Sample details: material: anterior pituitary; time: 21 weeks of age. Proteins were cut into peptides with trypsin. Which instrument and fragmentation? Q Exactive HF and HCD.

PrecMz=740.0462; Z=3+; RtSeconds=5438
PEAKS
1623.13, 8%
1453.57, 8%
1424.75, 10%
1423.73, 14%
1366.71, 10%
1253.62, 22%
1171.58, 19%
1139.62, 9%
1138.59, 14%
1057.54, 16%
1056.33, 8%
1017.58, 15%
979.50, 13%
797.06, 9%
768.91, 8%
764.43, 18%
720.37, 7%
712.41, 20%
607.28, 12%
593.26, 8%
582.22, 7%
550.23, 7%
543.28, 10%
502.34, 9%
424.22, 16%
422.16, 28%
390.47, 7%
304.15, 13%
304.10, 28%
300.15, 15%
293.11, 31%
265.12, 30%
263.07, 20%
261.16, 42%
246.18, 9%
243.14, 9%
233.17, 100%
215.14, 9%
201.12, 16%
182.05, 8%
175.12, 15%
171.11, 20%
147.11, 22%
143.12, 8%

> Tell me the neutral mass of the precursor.
A neutral mass of 2217.117 Da follows from (m/z − 1.00728) × 3.

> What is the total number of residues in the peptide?
Residue count: 19.

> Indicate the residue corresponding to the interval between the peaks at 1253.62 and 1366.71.
The difference is 113.09, which corresponds to leucine or isoleucine (L/I), residue mass 113.08.

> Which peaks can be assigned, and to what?
y1 +K: 147.11
y4 +NLK: 502.34
y6 +FD: 764.43
y10: 1138.59
y11 +D: 1253.62
y12 +L: 1366.71
y13 +G: 1423.73
y14++ +L: 768.91
y17++ +YEE: 979.50
b2 +FL: 261.16
b3 +Y: 424.22
a2: 233.17
int(ELG): 300.15
int(YEE): 422.16

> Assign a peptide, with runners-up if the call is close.
FLYEELGLDSTSVFDNLKK, almost certain

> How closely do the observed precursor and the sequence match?
A theoretical m/z of 740.0474 puts the error at -1.7 ppm.

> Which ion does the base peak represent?
You are looking at a2 at m/z 233.17, which corresponds to the first 2 residues (FL), charge 1+, minus CO.

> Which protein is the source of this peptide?
Prolyl endopeptidase (PREPL, F1MZK8), residues 705 to 723.

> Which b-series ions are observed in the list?
b2 and b3.